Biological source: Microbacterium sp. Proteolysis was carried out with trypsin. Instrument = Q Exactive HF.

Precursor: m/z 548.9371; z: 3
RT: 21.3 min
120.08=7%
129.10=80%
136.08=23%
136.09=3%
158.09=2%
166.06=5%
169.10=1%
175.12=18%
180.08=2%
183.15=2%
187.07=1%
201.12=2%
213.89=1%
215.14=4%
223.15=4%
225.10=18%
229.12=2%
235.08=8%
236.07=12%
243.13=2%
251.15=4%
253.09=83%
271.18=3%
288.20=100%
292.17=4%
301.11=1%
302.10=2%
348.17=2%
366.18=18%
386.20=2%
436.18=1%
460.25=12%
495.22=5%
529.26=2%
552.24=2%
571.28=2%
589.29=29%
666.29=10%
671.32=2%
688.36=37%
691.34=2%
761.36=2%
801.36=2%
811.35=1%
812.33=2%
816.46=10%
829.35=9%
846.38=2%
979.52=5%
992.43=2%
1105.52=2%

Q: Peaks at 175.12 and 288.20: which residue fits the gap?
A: A difference of 113.08 is observed; it matches leucine or isoleucine (L/I), residue mass 113.08.

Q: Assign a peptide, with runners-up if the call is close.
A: DHIEGNYKVEGDLR
Assignment confidence: almost certain

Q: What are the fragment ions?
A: 136.08 (imm(Y)), 158.09 (y1-NH3), 175.12 (y1), 187.07 (internal EG), 201.12 (internal VE-CO), 215.14 (internal IE-CO), 223.15 (internal HI-CO), 225.10 (a2), 229.12 (internal VE), 235.08 (b2-H2O), 243.13 (internal IE), 251.15 (internal HI), 253.09 (b2), 271.18 (y2-NH3), 288.20 (y2), 292.17 (internal YK), 301.11 (internal EGN), 302.10 (internal EGD), 348.17 (b3-H2O), 366.18 (b3), 386.20 (y3-NH3), 460.25 (y4), 495.22 (b4), 552.24 (b5), 571.28 (y5-H2O), 589.29 (y5), 666.29 (b6), 688.36 (y6), 812.33 (b7-NH3), 816.46 (y7), 829.35 (b7), 979.52 (y8)

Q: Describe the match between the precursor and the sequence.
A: The calculated m/z comes out at 548.9374, for an error of -0.5 ppm.

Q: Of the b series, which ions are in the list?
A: b2, b3, b4, b5, b6 and b7.